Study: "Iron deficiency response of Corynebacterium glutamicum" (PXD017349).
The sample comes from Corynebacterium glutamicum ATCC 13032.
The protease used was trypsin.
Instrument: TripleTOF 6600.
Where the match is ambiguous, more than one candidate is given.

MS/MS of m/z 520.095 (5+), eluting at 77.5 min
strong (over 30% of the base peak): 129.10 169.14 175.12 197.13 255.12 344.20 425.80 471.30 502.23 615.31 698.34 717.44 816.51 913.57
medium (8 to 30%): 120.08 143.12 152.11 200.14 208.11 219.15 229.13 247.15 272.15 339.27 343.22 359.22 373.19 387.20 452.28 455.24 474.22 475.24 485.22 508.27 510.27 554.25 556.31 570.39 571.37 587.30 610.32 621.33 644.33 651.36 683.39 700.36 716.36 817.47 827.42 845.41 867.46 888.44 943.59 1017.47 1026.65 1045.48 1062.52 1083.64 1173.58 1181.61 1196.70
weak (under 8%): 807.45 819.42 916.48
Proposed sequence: DRTELTEAEKNLLGLPVFVKPAR, 99%
Elemental formula: C116H194N32O35
Intensity explained: 52%
Bonds covered: 13 of 22
Protein: D-alanine--D-alanine ligase (ddl, Q8NQV2)
Location: 167-189
Taxon: Corynebacterium glutamicum
Stretches of unproven order: D1-E4, A8-E9, N11-G14, F18-V19, P21-A22
Labelled peaks: 120.08 = F immonium | 169.14 = internal-PV-CO | 175.12 = y1 | 197.13 = internal-PV | 229.13 = y2-NH3 | 343.22 = y3 | 359.22 = y6(2+) | 387.20 = internal-RTE | 471.30 = y4 | 502.23 = b4 | 587.30 = b10(2+) | 615.31 = b5 | 698.34 = b6-H2O | 716.36 = b6 | 717.44 = y6 | 816.51 = y7 | 845.41 = b7 | 913.57 = y8 | 1026.65 = y9 | 1045.48 = b9 | 1173.58 = b10